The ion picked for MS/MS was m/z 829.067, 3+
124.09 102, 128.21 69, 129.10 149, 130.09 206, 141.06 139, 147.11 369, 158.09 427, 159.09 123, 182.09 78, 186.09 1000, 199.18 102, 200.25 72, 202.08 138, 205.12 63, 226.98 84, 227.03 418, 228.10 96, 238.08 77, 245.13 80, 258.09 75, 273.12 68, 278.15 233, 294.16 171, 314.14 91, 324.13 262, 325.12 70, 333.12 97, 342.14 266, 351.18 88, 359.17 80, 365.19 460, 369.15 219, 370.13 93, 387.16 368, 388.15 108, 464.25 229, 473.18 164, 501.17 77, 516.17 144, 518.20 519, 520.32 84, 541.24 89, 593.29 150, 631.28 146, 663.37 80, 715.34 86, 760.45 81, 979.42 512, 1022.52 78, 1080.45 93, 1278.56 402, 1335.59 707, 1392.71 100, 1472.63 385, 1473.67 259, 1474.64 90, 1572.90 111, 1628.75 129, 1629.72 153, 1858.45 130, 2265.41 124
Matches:
1. (+57.02)-AGSNMLLIGVHGPTTPC(+57.02)EEVSMK (70%)
Precursor neutral mass: 2484.179 Da
Assignments:
129.10,y1-H2O
130.09,y1-NH3
147.11,y1
158.09,a2
186.09,b2
202.08,internal SN
245.13,a3
258.09,internal PC(+57.02)
273.12,b3
278.15,y2
294.16,internal GVH
333.12,internal SNM
351.18,internal GVHG
365.19,y3
369.15,b4-H2O
370.13,b4-NH3
387.16,b4
464.25,y4
501.17,b5-NH3
516.17,internal PC(+57.02)EE
518.20,b5
593.29,y5
631.28,b6
979.42,y8
1080.45,y9
1278.56,y11
1335.59,y12
1472.63,y13
1628.75,y15

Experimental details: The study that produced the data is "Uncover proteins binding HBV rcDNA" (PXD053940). The sample derives from Homo sapiens. Sample conditions: strain: HepG2-NTCP-K7; material: cell extract; time: 5 min; extract: streptavidin bead pull-down, urea elution. Digestion enzyme: trypsin. MS2 spectra: HCD, acquired on Orbitrap Exploris 480.